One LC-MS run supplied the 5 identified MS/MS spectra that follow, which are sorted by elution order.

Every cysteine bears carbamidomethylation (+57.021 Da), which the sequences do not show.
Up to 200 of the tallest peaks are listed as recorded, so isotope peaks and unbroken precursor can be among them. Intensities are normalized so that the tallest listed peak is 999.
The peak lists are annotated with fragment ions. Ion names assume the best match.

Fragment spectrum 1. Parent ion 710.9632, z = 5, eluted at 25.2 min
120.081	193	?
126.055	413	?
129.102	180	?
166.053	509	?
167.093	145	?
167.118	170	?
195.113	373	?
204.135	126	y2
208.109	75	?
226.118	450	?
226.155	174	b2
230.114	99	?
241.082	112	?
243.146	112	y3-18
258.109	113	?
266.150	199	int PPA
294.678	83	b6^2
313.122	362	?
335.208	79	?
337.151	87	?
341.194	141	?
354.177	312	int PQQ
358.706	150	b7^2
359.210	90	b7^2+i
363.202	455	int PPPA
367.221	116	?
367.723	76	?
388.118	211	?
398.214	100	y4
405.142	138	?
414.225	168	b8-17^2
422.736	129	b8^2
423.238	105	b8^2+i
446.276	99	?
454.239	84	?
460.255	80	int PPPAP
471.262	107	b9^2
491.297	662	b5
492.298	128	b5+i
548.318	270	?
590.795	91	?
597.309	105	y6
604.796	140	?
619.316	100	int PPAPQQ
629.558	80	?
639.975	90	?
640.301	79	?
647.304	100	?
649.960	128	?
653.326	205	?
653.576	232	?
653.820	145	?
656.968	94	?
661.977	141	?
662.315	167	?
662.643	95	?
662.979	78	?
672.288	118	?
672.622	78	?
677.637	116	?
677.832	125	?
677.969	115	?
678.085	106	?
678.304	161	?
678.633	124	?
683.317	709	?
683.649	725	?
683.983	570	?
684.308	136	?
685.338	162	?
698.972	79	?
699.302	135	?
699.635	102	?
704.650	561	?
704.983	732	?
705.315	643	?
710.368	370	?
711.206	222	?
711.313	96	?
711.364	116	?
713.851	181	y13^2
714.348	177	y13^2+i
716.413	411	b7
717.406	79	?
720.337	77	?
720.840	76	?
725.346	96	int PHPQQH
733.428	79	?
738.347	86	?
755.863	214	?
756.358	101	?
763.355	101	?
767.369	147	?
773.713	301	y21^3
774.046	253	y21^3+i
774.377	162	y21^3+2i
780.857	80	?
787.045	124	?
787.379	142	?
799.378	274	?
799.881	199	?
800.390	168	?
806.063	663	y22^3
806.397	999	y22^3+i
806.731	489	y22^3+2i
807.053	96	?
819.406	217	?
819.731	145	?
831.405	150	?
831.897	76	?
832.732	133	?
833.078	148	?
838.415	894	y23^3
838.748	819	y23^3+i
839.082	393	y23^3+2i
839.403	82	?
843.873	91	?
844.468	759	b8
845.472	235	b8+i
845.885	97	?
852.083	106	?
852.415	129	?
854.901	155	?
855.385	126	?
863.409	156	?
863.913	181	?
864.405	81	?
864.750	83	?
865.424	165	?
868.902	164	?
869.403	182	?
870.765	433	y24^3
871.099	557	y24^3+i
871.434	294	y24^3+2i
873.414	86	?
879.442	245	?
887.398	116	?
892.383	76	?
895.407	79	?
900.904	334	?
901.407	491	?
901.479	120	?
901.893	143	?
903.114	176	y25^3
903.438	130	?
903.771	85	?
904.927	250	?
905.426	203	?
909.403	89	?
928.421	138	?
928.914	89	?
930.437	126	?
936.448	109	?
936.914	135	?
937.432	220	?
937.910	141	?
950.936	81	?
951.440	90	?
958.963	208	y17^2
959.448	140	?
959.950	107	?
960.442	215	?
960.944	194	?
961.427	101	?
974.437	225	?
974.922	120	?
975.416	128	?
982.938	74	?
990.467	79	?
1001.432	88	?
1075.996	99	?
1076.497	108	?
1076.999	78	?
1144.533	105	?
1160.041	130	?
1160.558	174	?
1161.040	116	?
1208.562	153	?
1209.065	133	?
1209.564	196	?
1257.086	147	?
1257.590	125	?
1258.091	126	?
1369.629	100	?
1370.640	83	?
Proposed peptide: KPPPAPQQPPPPPAPHPQQHPQQHPQNQAHGKG
Confidence: 0.90
Other possibilities: none in contention

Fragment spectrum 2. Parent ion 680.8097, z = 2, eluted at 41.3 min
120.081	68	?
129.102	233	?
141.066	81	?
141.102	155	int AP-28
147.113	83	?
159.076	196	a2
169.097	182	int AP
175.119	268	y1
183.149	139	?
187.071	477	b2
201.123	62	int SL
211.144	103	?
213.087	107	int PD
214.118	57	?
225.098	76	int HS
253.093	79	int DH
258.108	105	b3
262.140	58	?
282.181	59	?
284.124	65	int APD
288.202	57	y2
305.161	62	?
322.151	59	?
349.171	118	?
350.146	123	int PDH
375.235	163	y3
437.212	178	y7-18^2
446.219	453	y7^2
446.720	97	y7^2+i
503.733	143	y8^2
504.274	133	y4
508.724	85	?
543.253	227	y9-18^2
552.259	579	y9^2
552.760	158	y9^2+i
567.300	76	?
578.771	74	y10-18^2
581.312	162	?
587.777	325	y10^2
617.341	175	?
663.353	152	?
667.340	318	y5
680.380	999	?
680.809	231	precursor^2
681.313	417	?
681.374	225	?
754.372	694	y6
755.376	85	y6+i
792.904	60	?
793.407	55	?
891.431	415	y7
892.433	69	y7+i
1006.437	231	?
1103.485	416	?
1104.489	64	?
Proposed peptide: GEAPDHSYESLR
Confidence: 0.99
Other possibilities: none in contention

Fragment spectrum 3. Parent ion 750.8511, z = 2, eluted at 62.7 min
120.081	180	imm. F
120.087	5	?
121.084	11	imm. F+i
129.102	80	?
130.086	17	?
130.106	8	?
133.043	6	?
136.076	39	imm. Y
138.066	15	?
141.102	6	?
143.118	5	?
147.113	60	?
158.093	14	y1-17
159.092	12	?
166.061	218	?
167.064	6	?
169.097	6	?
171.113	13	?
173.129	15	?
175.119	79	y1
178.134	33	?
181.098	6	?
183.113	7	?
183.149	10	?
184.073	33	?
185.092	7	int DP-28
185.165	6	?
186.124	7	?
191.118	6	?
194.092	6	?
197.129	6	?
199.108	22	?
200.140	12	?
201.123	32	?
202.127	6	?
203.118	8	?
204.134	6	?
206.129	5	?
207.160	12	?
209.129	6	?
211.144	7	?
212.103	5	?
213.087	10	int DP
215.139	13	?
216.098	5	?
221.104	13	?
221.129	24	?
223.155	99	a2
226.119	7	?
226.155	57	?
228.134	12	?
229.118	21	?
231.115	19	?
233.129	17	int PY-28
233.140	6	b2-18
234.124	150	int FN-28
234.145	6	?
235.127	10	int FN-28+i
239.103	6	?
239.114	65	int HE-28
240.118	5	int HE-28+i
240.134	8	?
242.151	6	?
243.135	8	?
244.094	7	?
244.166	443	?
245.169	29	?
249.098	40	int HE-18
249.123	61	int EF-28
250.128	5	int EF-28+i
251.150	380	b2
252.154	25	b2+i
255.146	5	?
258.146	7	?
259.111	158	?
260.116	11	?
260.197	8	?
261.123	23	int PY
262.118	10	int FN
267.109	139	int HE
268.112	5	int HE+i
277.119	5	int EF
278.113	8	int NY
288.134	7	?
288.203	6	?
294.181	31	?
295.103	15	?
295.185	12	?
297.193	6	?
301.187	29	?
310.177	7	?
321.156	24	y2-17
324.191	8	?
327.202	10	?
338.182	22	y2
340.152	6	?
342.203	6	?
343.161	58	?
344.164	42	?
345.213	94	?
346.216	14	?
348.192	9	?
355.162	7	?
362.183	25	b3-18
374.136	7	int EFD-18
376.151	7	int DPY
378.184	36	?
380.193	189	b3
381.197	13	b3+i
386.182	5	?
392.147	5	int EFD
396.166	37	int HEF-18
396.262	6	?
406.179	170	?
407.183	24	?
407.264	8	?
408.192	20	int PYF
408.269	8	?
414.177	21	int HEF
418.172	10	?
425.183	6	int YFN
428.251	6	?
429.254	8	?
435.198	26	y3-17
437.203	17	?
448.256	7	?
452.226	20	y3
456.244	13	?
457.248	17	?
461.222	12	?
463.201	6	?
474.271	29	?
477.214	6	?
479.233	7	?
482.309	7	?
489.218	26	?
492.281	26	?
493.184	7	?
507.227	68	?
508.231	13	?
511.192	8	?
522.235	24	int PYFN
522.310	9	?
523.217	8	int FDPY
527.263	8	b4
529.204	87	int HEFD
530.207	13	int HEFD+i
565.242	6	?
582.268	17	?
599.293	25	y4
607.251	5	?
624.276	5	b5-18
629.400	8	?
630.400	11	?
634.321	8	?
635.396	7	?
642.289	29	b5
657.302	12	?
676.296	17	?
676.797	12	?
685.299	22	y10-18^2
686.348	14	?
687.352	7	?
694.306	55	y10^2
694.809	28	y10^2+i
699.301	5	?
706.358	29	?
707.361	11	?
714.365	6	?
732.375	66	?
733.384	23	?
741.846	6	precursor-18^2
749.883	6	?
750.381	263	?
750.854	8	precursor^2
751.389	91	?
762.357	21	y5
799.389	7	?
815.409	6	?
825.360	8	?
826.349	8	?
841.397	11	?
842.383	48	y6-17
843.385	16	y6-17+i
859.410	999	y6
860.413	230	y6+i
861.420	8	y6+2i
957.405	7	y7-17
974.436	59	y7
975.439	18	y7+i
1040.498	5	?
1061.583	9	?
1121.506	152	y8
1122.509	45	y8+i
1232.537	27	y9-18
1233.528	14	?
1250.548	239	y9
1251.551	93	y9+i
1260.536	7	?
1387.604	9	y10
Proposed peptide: IHEFDPYFNYR
Confidence: 0.99
Other possibilities: none in contention

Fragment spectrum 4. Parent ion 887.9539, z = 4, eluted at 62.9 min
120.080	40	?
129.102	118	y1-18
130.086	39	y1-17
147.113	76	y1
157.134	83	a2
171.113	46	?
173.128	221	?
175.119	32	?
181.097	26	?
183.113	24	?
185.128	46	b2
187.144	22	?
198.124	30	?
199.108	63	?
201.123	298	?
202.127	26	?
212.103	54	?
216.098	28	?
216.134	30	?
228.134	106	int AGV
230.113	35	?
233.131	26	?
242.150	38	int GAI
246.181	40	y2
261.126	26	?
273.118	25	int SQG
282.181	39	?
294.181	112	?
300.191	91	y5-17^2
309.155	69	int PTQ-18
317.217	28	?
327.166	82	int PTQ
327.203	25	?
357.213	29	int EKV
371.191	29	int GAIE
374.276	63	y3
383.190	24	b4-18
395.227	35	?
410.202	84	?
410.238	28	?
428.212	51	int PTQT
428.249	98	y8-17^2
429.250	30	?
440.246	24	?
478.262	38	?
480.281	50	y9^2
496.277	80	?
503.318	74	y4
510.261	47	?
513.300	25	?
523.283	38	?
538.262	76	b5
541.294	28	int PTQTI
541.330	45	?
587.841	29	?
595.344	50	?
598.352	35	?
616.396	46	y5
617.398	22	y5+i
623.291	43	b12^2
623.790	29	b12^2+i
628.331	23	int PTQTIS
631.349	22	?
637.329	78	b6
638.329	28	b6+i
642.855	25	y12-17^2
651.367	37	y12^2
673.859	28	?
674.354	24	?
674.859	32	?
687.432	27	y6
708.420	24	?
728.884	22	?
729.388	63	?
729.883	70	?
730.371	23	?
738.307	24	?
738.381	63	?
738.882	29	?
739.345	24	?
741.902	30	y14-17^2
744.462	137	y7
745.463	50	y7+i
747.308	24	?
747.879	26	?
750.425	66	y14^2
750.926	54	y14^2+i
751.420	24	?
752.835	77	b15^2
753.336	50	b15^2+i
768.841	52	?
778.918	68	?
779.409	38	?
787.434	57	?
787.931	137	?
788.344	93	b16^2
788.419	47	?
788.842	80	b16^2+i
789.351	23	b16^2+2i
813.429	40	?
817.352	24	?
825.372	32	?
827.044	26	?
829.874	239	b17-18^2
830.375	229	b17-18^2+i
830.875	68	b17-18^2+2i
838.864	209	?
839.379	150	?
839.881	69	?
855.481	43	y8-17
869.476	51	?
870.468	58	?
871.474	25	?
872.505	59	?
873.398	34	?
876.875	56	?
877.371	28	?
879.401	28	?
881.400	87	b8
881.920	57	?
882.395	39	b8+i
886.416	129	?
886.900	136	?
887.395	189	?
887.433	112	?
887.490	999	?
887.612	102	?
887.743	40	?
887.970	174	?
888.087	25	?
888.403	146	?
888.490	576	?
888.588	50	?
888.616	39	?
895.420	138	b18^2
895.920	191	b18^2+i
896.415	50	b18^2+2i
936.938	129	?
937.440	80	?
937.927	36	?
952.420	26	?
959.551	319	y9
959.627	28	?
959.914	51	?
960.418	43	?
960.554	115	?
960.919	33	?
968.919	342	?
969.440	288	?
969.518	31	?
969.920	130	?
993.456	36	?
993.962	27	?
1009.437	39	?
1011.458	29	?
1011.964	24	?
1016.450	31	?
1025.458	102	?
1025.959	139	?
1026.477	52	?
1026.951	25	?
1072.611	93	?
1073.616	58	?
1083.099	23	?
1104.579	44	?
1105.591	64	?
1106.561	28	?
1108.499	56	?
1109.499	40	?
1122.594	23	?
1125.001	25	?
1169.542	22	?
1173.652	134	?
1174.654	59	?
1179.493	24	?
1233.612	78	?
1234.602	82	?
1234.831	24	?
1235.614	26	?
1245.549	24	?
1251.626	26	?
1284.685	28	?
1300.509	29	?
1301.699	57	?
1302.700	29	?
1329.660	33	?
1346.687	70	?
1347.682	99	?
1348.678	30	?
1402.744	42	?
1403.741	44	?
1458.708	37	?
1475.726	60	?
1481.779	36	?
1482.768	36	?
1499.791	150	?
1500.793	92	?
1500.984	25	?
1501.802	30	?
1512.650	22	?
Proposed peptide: AISEHVEDAGVHSGDATLM(+15.99)LPTQTISQGAIEKVK
Confidence: 0.99
Other possibilities: none in contention

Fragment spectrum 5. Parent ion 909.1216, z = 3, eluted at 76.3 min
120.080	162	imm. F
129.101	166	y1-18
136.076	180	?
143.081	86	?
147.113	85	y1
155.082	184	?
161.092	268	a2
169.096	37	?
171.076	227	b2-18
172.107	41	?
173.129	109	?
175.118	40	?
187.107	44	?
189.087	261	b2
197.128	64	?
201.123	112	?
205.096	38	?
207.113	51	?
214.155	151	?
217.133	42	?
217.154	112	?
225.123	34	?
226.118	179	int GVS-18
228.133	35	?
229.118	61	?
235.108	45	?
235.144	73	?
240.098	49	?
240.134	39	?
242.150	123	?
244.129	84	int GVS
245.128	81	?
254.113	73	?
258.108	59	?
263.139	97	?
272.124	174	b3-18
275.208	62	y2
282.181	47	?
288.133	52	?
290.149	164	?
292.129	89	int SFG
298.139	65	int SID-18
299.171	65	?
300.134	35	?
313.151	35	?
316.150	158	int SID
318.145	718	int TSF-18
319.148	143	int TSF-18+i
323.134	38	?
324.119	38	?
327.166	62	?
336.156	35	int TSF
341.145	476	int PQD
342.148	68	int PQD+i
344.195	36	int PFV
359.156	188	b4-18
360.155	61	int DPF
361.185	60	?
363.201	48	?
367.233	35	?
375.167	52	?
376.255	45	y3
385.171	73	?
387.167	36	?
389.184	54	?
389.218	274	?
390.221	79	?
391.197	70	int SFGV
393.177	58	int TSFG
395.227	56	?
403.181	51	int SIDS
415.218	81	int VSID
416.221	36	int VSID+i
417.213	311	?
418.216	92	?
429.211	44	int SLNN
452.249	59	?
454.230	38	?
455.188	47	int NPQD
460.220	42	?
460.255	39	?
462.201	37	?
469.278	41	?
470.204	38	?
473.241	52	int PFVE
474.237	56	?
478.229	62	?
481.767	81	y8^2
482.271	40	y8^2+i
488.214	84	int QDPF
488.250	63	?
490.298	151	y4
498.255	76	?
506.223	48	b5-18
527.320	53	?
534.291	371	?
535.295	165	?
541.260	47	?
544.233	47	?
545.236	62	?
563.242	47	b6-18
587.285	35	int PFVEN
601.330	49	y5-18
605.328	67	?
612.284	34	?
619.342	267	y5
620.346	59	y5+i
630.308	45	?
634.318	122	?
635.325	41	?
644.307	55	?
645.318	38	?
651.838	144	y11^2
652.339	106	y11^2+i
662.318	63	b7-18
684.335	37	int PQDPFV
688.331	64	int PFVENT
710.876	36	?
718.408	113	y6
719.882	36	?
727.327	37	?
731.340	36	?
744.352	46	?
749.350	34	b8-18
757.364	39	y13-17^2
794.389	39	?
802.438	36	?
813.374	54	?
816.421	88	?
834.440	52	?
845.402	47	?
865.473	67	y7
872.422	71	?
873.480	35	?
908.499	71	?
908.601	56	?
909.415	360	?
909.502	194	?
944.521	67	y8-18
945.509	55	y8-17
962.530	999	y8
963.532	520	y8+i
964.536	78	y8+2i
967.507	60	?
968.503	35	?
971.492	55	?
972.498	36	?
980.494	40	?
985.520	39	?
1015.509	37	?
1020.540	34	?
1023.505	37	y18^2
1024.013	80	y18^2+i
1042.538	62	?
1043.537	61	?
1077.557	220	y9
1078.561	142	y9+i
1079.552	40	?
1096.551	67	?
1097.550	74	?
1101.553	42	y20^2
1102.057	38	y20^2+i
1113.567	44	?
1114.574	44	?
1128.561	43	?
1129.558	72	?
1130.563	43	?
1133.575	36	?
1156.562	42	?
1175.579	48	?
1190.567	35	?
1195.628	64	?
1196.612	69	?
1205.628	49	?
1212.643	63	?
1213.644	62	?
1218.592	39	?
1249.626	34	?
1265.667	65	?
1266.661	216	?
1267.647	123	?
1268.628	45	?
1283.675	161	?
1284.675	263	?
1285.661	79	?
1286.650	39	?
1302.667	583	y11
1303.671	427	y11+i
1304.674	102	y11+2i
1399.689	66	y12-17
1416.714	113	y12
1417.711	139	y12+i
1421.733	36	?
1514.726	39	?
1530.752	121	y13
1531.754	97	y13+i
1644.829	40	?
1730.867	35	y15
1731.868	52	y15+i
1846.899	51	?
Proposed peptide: TSTSFGVSIDSLNNPQDPFVENTKK
Confidence: 0.99
Other possibilities: none in contention

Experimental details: The sample was obtained from Homo sapiens. Sample conditions: clinical group: histologically normal; time: fetal; material: liver; extract: basic reversed-phase peptide fractionation; method: basic reversed-phase fractionation, LTQ Orbitrap Elite; fraction: 17. Spectra were acquired by HCD fragmentation.